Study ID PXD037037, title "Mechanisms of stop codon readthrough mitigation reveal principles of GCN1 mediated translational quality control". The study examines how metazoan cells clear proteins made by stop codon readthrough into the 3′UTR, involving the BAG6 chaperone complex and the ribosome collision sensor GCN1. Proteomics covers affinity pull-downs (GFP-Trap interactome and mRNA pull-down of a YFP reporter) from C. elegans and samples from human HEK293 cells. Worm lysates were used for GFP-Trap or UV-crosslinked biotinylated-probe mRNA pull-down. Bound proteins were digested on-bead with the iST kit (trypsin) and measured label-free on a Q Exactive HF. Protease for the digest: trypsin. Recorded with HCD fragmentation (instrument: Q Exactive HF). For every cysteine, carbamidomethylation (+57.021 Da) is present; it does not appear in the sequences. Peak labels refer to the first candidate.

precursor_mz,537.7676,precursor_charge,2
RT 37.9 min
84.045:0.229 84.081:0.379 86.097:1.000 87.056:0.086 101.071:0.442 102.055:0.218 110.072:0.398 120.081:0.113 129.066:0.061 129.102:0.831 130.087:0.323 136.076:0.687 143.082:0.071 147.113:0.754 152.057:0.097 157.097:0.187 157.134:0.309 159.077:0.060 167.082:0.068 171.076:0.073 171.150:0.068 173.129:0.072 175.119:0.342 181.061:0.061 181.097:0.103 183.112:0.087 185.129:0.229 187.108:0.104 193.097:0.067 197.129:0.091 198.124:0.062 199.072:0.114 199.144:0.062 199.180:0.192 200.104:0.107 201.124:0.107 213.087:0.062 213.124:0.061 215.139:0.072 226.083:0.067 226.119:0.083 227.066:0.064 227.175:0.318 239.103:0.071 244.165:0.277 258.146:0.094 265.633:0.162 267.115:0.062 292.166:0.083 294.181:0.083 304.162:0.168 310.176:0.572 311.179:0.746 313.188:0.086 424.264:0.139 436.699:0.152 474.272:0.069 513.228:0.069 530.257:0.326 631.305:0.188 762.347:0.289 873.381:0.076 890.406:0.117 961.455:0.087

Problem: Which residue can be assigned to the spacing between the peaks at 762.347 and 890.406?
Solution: The difference is 128.059, which corresponds to glutamine (Q), residue mass 128.059.

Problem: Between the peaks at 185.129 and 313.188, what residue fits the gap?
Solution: The residue mass of glutamine (Q) is 128.059, which matches the gap of 128.059.

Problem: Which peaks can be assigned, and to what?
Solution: 175.119 [y1+] | 304.162 [y2+] | 530.257 [y4+] | 265.633 [y4++] | 631.305 [y5+] | 762.347 [y6+] | 890.406 [y7+] | 185.129 [b2+] | 313.188 [b3+] | 513.228 [y4-NH3+] | 873.381 [y7-NH3+] | 436.699 [y7-H2O++] | 157.134 [a2+] | 84.045 [E-H2O immonium] | 86.097 [L/I immonium] | 101.071 [Q immonium] | 102.055 [E immonium]

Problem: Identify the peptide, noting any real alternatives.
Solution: LAQMTPEER (confident, 99%)

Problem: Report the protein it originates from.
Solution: NUCleoBindin homolog (nucb-1, Q8MQ51, Caenorhabditis elegans), residues 204 to 212; the same sequence is also encoded elsewhere (other genes: 1).

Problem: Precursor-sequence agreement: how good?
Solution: Theory gives m/z 537.7660; the error is then +2.9 ppm.

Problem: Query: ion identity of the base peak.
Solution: The peak at m/z 86.097 belongs to L/I immonium, i.e. the immonium ion of leucine or isoleucine.